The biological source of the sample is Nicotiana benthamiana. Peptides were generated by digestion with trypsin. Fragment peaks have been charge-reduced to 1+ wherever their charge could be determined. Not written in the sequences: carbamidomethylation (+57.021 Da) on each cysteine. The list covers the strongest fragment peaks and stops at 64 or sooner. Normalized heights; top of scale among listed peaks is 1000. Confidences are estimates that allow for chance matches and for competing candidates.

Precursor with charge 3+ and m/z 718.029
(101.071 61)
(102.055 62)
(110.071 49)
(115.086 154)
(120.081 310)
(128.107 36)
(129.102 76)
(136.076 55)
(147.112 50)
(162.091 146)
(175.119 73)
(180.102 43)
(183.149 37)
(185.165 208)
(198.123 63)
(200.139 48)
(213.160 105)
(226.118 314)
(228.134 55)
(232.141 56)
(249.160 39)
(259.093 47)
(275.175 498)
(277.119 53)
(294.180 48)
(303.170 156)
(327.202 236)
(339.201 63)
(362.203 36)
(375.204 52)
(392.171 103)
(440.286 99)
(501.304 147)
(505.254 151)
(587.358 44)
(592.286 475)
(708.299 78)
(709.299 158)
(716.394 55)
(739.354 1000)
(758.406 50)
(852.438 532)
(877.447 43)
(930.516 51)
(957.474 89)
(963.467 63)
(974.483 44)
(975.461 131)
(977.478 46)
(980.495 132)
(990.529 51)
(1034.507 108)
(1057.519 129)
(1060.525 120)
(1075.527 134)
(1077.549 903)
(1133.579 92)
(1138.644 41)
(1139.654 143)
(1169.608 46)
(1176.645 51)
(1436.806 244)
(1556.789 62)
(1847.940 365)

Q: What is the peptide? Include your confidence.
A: IVNLFEEETPQIFSLCGR
P(correct): 99%

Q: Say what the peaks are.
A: y(6) at 739.354, y(9) at 1077.549, y(7) at 852.438, y(5) at 592.286, int. PQ at 226.118, immonium F at 120.081, b(3) at 327.202, a(2) at 185.165, y(4) at 505.254, b(9) at 1075.527, y(8) at 980.495, b(9)-H2O at 1057.519, y(9)-NH3 at 1060.525, b(2) at 213.160, y(3) at 392.171, b(4) at 440.286, y(1) at 175.119, int. PQ-CO at 198.123, int. PQI at 339.201, y(8)-NH3 at 963.467, immonium E at 102.055, immonium Q at 101.071, y(2) at 232.141, b(6) at 716.394, int. NL at 228.134, int. FE at 277.119, int. NLF at 375.204, int. NL-CO at 200.139, int. EE at 259.093, b(8) at 974.483, b(5) at 587.358

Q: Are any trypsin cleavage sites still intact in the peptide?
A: No site was missed.

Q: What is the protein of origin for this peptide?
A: Splicing factor 3B subunit 3-like (LOC104243777, A0A1U7Y2G3, Nicotiana sylvestris), residues 410 to 427 (other genes whose proteins hold it: 1).

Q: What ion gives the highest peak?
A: Peak m/z 739.354 -> y(6): the last 6 residues (FSLCGR), charge 1+.